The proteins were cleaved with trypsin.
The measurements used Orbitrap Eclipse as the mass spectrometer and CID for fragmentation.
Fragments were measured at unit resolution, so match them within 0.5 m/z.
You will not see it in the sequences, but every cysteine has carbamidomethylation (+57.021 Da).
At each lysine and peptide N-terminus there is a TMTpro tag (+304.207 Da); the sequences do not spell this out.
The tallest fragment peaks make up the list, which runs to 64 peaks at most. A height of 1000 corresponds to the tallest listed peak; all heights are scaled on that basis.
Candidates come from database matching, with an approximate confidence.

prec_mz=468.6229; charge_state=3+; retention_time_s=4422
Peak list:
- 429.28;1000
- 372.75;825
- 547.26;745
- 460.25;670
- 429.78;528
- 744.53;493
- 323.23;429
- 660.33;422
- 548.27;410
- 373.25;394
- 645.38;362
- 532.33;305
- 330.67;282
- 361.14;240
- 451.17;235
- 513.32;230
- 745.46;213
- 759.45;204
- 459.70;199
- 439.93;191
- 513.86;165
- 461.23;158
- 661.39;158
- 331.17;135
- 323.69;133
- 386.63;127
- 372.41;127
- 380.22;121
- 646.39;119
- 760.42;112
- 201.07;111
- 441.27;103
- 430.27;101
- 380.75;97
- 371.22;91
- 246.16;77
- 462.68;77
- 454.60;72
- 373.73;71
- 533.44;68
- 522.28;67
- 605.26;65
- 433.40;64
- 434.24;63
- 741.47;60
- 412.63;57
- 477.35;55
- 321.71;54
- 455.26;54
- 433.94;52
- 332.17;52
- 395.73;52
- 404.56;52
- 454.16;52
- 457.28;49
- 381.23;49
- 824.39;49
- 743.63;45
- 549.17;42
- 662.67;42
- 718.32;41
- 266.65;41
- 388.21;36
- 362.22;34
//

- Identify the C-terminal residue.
  Arginine, written R.

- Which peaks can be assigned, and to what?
  246.16 (y2 +AR), 361.14 (y3 +D), 460.25 (y4 +V), 547.26 (y5 +S), 660.33 (y6 +L), 330.67 (y6^2), 759.45 (y7 +V), 380.22 (y7^2), 433.40 (b1 +Q), 532.33 (b2 +V), 645.38 (b3 +L), 744.53 (b4 +V), 429.28 (b5^2 +L), 522.28 (b7^2 +SV), 371.22 (y7-18^2), 513.32 (b7-18^2), 362.22 (y3 13C), 461.23 (y4 13C), 533.44 (b2 13C), 646.39 (b3 13C), 661.39 (y6 13C), 745.46 (b4 13C), 760.42 (y7 13C)

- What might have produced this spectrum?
  * QVLVLSVDAR, 0.99

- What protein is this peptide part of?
  Imidazole glycerol phosphate synthase subunit HisF (hisF, A0ABY3WPF8), residues 124 to 133.

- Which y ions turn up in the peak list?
  y2, y3, y4, y5, y6 and y7.